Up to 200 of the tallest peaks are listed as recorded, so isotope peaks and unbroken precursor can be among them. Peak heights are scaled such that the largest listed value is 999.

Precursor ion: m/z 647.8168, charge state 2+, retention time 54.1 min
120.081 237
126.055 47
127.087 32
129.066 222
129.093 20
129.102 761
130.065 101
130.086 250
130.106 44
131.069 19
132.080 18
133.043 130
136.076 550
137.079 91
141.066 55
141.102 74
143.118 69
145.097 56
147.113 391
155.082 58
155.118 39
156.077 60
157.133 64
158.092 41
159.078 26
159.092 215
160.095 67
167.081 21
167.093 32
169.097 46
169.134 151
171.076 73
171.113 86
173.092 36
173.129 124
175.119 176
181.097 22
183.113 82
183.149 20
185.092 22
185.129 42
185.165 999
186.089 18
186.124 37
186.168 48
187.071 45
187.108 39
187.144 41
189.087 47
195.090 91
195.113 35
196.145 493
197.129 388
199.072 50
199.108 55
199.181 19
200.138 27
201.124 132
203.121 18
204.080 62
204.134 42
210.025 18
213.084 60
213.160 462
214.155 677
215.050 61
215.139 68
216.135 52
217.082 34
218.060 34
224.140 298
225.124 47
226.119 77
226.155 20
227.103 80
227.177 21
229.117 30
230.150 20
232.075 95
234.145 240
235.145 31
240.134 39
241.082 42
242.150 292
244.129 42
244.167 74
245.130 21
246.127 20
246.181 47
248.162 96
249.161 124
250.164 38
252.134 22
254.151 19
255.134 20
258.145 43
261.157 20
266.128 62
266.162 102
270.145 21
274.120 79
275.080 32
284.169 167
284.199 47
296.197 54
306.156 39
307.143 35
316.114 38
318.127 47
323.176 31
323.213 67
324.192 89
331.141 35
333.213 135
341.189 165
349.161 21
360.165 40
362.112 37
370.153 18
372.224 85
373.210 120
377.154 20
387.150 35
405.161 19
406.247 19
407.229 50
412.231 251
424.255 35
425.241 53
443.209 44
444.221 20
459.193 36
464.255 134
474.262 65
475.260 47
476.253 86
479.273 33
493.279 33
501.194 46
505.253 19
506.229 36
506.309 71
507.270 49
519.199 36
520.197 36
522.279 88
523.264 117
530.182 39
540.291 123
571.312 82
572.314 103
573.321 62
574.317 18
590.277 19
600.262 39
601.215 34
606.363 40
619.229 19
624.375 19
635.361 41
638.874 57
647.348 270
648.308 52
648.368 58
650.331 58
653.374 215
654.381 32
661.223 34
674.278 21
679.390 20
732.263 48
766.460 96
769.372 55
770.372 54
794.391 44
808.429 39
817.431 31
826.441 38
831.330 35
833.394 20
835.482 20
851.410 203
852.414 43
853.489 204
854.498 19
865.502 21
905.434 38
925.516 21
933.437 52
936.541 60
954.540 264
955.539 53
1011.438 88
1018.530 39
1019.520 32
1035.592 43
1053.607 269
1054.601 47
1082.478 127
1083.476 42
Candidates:
1) VIAC(cam)GGSWMVSK	very strong
Modified residues: carbamidomethylation on C4
Precursor mass error: -1.5 ppm
From protein: 2-dehydro-3-deoxy-phosphogluconate aldolase (TDE_0157, Q73RD2)
Measured neutral mass: 1293.619 Da
Order not fixed by the main ion series: V1-I2, G6-S7
Matched peaks: 129.10 is y1-H2O, 130.09 is y1-NH3, 130.11 is y1-H2O iso1, 133.04 is immonium C(cam), 147.11 is y1, 159.09 is immonium W, 160.10 is immonium W iso1, 185.17 is a2, 186.17 is a2 iso1, 213.16 is b2, 216.14 is y2-H2O, 234.15 is y2, 275.08 is int(C(cam)GG), 284.20 is b3, 331.14 is int(GSW), 333.21 is y3, 362.11 is int(C(cam)GGS), 387.15 is int(SWM-H2O), 405.16 is int(SWM), 464.26 is y4, 506.23 is y9^2, 650.33 is y5, 794.39 is y7, 833.39 is y8-H2O, 851.41 is y8, 852.41 is y8 iso1, 1011.44 is y9, 1082.48 is y10, 1083.48 is y10 iso1
Another precursor seems to contribute: QIVTSLLQAGHK (2+, m/z 647.88): 242.15 is b2, 412.23 is y4, 540.29 is y5, 653.37 is y6, 766.46 is y7, 853.49 is y8, 954.54 is y9, 1053.61 is y10

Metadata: This one is from Treponema denticola ATCC 35405. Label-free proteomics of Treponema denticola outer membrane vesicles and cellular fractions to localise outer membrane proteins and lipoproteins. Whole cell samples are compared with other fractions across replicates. Sample details: strain: ATCC 35405. Proteins were digested with trypsin. How were the spectra acquired? On Q Exactive, using HCD.